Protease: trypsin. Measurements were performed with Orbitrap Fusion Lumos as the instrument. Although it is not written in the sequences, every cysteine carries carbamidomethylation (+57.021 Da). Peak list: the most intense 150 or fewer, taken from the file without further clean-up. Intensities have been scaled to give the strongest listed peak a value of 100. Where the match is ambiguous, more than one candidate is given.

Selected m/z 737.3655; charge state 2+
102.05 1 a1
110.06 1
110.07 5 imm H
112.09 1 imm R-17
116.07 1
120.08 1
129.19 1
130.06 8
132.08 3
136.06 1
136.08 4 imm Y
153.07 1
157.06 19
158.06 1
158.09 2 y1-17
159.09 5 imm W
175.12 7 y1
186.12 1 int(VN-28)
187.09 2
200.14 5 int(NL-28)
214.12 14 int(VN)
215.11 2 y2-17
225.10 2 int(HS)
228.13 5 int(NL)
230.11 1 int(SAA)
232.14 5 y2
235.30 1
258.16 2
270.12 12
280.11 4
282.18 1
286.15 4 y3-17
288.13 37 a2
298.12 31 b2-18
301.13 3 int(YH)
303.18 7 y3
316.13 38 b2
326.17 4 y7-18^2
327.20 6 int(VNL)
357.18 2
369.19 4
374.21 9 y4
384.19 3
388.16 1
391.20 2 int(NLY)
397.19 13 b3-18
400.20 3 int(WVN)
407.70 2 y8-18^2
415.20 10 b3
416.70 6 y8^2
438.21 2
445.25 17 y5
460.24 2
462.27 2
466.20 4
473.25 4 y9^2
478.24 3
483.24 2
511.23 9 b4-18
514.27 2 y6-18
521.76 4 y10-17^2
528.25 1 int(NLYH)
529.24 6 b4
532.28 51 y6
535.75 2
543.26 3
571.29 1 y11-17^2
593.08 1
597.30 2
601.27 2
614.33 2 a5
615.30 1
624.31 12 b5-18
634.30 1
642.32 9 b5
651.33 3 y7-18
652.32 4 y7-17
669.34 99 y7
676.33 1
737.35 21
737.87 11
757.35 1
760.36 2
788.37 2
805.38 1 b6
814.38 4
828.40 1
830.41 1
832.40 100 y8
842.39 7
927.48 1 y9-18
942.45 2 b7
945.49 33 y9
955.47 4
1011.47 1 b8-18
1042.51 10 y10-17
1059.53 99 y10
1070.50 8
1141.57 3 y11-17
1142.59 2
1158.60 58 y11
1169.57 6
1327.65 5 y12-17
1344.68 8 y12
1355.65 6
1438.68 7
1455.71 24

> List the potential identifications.
#1 EWVNLYHSAAAGR: near certain